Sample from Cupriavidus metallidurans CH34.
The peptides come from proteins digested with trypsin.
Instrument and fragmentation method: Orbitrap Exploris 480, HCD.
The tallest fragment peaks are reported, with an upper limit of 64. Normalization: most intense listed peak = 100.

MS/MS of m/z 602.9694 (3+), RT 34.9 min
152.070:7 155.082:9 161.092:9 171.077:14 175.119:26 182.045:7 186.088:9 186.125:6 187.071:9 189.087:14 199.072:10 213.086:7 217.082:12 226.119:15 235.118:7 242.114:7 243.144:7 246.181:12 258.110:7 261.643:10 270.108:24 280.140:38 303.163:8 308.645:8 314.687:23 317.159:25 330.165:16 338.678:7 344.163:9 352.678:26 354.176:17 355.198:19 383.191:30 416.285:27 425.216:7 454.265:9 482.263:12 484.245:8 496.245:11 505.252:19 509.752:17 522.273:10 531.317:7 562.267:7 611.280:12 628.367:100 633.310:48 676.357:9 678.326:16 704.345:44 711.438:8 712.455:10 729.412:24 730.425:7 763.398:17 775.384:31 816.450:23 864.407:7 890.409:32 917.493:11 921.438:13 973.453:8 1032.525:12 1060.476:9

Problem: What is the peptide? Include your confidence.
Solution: AAHPQQAADTSTPDGLVK, secure

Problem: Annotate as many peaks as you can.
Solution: int. TS-CO = 161.09, int. TS-H2O = 171.08, int. AD = 187.07, int. TS = 189.09, int. DT-H2O = 199.07, int. PD = 213.09, int. DT = 217.08, int. PQ = 226.12, int. HP = 235.12, y2 = 246.18, int. AAD = 258.11, int. PDG = 270.11, b3 = 280.14, b6-NH3++ = 308.65, y6++ = 314.69, b6++ = 317.16, b7-NH3++ = 344.16, b7++ = 352.68, int. PQQ = 354.18, int. PDGL = 383.19, y4 = 416.29, int. PQQA = 425.22, int. PDGLV = 482.26, b5 = 505.25, y5 = 531.32, int. PQQAAD = 611.28, y6 = 628.37, b6 = 633.31, b7 = 704.35, y7 = 729.41, b8 = 775.38, y8 = 816.45, b9 = 890.41, y9 = 917.49, b10-H2O = 973.45, y10 = 1032.53, b11-H2O = 1060.48

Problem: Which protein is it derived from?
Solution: ABC-type transporter, auxilary periplasmic component involved in toluene tolerance (ttg2D, Q1LI99), residues 18 to 35.

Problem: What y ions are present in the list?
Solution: y2, y4, y5, y6, y7, y8, y9 and y10.

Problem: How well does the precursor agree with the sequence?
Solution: Compared with the calculated m/z (602.9709), the error amounts to -2.4 ppm.

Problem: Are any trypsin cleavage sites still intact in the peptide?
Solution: Missed sites: 0.